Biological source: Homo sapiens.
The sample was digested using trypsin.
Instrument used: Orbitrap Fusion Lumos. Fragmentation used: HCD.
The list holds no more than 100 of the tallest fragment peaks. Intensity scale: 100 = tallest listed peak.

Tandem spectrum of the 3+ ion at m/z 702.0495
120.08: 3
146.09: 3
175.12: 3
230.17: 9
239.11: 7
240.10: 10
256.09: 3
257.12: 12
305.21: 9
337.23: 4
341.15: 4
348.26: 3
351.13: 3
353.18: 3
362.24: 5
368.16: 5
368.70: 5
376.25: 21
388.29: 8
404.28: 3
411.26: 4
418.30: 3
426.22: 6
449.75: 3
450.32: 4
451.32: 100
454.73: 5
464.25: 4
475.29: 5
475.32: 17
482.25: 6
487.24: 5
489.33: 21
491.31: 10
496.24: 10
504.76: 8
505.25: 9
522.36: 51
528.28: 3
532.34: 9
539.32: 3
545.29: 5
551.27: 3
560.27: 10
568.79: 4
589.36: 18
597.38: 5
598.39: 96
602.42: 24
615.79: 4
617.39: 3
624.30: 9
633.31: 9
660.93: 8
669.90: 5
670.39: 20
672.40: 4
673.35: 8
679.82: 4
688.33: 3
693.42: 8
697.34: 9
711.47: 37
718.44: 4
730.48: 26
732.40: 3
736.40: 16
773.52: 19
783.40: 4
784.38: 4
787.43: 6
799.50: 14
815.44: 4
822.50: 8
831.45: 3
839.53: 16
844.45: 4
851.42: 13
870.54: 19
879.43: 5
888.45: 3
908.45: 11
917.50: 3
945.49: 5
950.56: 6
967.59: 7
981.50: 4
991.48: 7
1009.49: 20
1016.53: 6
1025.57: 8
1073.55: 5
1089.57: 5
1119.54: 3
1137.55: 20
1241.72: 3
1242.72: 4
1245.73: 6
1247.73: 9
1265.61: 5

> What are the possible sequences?
[+304.2071]-GIGGM[+15.9949]DGTQQQIFK[+304.2071]
Probability correct: 0.99
Alternative assignments: n/a

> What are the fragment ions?
120.08 is imm F, 257.12 is QQ internal, 305.21 is intact tag, 362.24 is b1, 451.32 is y1, 475.32 is b2, 532.34 is b3, 589.36 is b4, 598.39 is y2, 672.40 is b5-CH4SO, 711.47 is y3, 736.40 is b5, 787.43 is b6-CH4SO, 822.50 is y4-NH3, 839.53 is y4, 844.45 is b7-CH4SO, 851.42 is b6, 908.45 is b7, 945.49 is b8-CH4SO, 950.56 is y5-NH3, 967.59 is y5, 981.50 is a8, 991.48 is b8-H2O, 1009.49 is b8, 1073.55 is b9-CH4SO, 1119.54 is b9-H2O, 1137.55 is b9, 1265.61 is b10

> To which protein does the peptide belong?
FAST kinase domain-containing protein 1, mitochondrial (FASTKD1, Q53R41), residues 692 to 705.

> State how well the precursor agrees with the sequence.
The calculated m/z comes out at 702.0499, for an error of -0.6 ppm.

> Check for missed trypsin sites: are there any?
Zero missed sites.